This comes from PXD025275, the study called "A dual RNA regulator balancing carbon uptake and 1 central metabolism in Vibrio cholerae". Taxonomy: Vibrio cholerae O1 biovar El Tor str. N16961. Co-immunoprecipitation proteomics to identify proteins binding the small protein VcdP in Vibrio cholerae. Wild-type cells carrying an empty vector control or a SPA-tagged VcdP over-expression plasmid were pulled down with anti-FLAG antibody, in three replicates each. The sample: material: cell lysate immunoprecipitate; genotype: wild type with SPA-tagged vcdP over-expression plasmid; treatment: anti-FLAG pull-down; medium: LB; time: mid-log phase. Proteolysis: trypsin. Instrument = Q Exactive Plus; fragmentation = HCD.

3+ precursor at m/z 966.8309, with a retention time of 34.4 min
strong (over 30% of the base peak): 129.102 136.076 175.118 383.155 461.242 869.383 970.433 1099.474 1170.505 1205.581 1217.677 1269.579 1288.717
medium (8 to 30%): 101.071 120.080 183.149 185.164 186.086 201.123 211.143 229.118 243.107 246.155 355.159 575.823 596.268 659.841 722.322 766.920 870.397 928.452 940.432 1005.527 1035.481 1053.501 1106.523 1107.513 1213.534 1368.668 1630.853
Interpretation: VLPITIHGDSAIAGQGVVAETFNM[Oxidation]SQAR - 90%
PTMs: oxidation on M24
Molecular formula: C125H204N36O41S
Calculated monoisotopic mass: 2897.4705 Da
Error: +0.1 ppm
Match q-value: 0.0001
Protein's organism: Vibrio cholerae
Neutral mass: 2897.471 Da
Stretches of unproven order: V1-I12, G14-G16, N23-M24, S25-Q26
Fragment ions: 1269.579 y11+, 1170.505 y10+, 1099.474 y9+, 970.433 y8+, 1288.717 b13+, 1217.677 b12+, 1205.581 y11-CH4SO+, 869.383 y7+, 175.118 y1+, 461.242 y4+, 211.143 internal LP, 101.071 imm. Q, 185.164 a2+, 722.322 y6+, 186.086 internal GQ, 120.080 imm. F, 1035.481 y9-CH4SO+, 246.155 y2+, 1368.668 y12+, 243.107 internal GQG, 183.149 internal LP-CO